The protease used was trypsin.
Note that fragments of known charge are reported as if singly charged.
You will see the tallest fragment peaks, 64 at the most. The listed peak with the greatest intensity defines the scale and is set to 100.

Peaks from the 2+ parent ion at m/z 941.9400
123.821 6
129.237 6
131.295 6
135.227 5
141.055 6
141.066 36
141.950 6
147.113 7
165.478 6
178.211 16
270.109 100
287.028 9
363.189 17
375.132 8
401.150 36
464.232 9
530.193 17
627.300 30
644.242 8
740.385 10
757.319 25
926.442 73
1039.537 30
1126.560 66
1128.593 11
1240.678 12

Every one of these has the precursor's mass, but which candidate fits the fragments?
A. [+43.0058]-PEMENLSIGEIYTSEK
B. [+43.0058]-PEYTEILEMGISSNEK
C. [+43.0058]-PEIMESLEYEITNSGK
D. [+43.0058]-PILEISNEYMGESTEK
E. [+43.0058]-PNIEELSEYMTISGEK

It is A, [+43.0058]-PEMENLSIGEIYTSEK.

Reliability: 90%
Peak annotations:
- 141.066: b_1+
- 147.113: y_1+
- 270.109: b_2+
- 363.189: y_3+
- 375.132: int(MEN)
- 401.150: b_3+
- 464.232: y_4+
- 530.193: b_4+
- 627.300: y_5+
- 644.242: b_5+
- 740.385: y_6+
- 757.319: b_6+
- 926.442: y_8+
- 1039.537: y_9+
- 1126.560: y_10+